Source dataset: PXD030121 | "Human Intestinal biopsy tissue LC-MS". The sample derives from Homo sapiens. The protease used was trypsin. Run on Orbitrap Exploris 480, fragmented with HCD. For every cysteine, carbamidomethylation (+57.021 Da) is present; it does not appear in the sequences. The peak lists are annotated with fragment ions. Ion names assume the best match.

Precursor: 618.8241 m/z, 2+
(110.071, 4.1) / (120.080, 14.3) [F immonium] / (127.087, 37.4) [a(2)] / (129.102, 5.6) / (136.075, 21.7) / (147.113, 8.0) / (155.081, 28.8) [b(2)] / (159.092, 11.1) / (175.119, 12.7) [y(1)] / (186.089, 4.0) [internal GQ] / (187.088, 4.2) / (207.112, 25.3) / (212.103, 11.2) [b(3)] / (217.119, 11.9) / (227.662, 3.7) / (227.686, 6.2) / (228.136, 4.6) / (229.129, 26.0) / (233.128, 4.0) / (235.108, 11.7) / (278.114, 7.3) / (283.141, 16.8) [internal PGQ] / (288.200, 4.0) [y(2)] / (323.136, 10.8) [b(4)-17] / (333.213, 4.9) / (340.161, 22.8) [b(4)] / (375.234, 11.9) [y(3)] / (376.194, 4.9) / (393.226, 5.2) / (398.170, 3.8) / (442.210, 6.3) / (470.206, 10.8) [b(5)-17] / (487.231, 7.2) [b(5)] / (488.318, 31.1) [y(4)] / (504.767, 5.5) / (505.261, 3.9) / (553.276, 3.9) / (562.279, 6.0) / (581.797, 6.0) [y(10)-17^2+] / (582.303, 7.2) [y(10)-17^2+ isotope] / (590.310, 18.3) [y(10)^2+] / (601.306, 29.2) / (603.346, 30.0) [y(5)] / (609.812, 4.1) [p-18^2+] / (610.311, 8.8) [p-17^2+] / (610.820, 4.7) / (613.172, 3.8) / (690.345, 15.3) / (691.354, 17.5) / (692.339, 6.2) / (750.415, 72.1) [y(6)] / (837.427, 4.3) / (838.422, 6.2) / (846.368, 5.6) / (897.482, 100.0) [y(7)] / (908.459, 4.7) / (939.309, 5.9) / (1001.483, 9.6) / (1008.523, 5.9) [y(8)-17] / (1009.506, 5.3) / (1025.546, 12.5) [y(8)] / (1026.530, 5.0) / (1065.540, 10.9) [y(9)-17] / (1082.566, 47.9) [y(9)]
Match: GPGQFFDLSIR - 99%
Modified residues: none
Theoretical neutral mass: 1235.6299 Da
Mass error: +3.1 ppm
Protein: Galectin-4 (LGALS4, P56470)
Residues: 269-279
Organism: Homo sapiens
Precursor neutral mass: 1235.634 Da
Order not shown by the fragments: none